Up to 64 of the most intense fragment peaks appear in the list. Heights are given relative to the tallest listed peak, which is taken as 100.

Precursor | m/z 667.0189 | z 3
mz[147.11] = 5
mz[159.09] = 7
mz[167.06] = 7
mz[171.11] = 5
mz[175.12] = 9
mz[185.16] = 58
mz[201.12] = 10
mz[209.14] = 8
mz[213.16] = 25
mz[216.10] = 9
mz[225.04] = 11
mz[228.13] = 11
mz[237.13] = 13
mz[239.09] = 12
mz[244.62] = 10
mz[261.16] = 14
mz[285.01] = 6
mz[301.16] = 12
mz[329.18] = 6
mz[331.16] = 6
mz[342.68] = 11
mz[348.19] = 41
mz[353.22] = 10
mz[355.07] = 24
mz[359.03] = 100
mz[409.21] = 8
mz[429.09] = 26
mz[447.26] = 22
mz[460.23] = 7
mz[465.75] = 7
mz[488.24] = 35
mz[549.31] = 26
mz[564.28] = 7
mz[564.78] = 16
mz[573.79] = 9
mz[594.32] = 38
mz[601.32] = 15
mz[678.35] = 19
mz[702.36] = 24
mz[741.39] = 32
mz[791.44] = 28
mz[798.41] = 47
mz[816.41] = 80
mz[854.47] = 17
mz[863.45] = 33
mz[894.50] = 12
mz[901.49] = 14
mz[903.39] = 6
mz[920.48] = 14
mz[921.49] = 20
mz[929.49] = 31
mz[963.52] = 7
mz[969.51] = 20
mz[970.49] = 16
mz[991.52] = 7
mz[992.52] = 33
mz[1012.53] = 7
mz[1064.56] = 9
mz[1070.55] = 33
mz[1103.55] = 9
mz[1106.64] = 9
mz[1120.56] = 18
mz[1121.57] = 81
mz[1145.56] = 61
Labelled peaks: 147.11 (y1) | 209.14 (a2) | 216.10 (internal TN) | 228.13 (internal NL) | 237.13 (b2) | 244.62 (b4²⁺) | 261.16 (y2) | 301.16 (b5²⁺) | 329.18 (internal LTN) | 331.16 (y3-NH3) | 342.68 (b6-H2O²⁺) | 348.19 (y3) | 447.26 (y4) | 488.24 (b4) | 564.28 (b10-H2O²⁺) | 564.78 (b10-NH3²⁺) | 594.32 (y5) | 601.32 (b5) | 702.36 (b6) | 741.39 (y6) | 798.41 (b7-H2O) | 816.41 (b7) | 854.47 (y7) | 929.49 (b8) | 969.51 (y8) | 1012.53 (b9-H2O) | 1070.55 (y9) | 1145.56 (b10)
Matches:
  HVNHLTNLTDLFFVSNK, probability 0.99
Mass error: +1.3 ppm; Intensity explained: 47%; Bond coverage: 14 of 16; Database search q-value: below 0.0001; Species: Sordaria macrospora; Residues whose order the peaks leave open: H1-V2, N3-H4

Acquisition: Sample species: Sordaria macrospora. Recorded for this sample: strain: R19027 (wild type); genotype: wild type; genome: PRJNA391581; material: mycelium; time: 7 days; medium: BMM liquid medium; method: trypsin digestion, pH 8. Proteolysis was carried out with trypsin.